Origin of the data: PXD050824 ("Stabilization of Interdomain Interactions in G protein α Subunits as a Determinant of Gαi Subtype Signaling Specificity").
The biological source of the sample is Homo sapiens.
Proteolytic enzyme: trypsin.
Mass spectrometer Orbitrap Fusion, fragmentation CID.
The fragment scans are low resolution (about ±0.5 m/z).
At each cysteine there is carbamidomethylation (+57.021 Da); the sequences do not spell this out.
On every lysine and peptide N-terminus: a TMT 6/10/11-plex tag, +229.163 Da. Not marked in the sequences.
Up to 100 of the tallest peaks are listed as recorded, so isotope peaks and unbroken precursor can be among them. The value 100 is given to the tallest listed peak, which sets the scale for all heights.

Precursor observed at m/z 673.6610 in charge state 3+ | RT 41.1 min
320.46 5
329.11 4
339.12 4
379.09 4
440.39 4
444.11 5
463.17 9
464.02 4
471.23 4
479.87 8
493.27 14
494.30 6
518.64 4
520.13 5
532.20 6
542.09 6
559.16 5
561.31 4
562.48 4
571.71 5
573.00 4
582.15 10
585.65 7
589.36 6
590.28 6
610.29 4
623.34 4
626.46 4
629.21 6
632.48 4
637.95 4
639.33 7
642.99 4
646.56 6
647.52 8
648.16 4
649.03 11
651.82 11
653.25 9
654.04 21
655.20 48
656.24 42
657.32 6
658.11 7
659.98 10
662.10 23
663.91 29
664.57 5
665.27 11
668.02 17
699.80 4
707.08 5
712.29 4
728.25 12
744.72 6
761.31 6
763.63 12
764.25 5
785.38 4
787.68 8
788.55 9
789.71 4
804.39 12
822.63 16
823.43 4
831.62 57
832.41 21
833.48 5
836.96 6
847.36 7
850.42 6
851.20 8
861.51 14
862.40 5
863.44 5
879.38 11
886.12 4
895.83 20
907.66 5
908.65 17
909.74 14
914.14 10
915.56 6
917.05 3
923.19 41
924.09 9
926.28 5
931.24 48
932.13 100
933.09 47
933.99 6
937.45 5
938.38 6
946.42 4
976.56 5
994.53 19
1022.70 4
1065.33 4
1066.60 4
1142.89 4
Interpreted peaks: 493.27 (y5), 831.62 (y18²⁺), 589.36 (b4), 850.42 (b7 +SSS), 937.45 (b8 +S), 994.53 (b9 +G), 879.38 (b17²⁺), 923.19 (b18²⁺ +S), 804.39 (y8-NH3), 861.51 (y9-NH3), 914.14 (b18-H2O²⁺), 763.63 (b6 or b14²⁺), 668.02 (precursor-H2O³⁺), 494.30 (y5 iso1), 862.40 (y9-NH3 iso1)
What it could be:
- QSSGSSSSGFGASR[Methyl]GSSSR - 80%
Measured neutral mass: 2017.961 Da